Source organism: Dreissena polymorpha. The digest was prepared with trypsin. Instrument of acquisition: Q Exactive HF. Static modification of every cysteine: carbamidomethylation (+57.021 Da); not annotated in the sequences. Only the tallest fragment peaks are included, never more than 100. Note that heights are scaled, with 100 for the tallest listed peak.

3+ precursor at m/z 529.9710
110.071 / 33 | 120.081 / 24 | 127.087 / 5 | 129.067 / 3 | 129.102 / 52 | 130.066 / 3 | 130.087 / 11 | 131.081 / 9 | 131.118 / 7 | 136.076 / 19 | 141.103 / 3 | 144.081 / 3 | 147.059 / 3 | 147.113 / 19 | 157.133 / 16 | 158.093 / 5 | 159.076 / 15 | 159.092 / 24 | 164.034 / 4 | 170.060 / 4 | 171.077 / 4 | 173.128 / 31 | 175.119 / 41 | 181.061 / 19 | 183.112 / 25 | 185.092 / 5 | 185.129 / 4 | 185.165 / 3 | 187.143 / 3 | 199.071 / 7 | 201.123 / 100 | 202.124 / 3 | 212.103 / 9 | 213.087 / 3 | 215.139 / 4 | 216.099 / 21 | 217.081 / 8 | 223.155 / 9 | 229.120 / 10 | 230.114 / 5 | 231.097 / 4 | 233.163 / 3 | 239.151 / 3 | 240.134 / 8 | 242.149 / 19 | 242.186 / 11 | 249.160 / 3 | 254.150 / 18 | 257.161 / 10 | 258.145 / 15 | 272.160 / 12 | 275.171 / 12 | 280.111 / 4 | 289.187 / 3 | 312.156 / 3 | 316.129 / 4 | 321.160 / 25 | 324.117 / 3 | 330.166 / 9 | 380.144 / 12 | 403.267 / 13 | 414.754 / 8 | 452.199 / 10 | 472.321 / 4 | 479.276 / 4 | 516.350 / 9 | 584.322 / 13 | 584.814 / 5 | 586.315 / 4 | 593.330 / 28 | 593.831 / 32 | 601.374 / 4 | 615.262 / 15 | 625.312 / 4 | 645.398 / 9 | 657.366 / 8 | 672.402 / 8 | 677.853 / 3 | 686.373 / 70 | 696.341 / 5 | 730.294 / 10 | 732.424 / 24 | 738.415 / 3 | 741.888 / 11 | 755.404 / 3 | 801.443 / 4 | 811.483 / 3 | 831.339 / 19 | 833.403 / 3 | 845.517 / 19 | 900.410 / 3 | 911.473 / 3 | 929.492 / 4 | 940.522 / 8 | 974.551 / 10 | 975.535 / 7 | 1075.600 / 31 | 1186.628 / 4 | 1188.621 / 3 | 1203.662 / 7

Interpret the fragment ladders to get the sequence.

Precursor: m/z 529.9710; charge: 3+; neutral mass: 1586.891 Da.

The y series goes from the C-terminus, and its starting value is water plus a proton (19.018):
y1 147.113: +128.095 = K
y2 275.171: +128.058 = Q
y3 403.267: +128.096 = K
y4 516.350: +113.083 = L/I
y5 645.398: +129.048 = E
y6 732.424: +87.026 = S
y7 845.517: +113.093 = L/I
y8 974.551: +129.034 = E
y9 1075.600: +101.049 = T
y10 1203.662: +128.062 = Q
End of the y ladder to MH+: 384.24 = residues not identified by this step

We read the b series from the N-terminus, starting from a proton (1.007):
b2 201.123: +200.116 = a gap that could be L/I + S, or T + V
b3 272.160: +71.037 = A

Joining the ladders at b 272.160 and y 1203.662: 113.08 = L/I

What the steps support is [200.116 Da]ALQTELSELKQK; they leave the rest open. L = Leu or Ile.

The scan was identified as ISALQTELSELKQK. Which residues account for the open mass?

200.116 = IS (calculated 200.116)
Peptide mass: 1586.888 Da (calculated).

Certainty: 0.99
Fragment annotation: 129.102: y1-H2O; 130.087: y1-NH3; 147.113: y1; 173.128: a2; 183.112: b2-H2O; 201.123: b2; 254.150: b3-H2O; 257.161: y2-H2O; 258.145: y2-NH3; 272.160: b3; 275.171: y2; 312.156: internal ELS-H2O; 330.166: internal ELS; 403.267: y3; 516.350: y4; 593.330: y10-H2O++; 593.831: y10-H2O++ isotope; 645.398: y5; 657.366: b12++; 732.424: y6; 845.517: y7; 974.551: y8; 1075.600: y9; 1186.628: y10-NH3; 1203.662: y10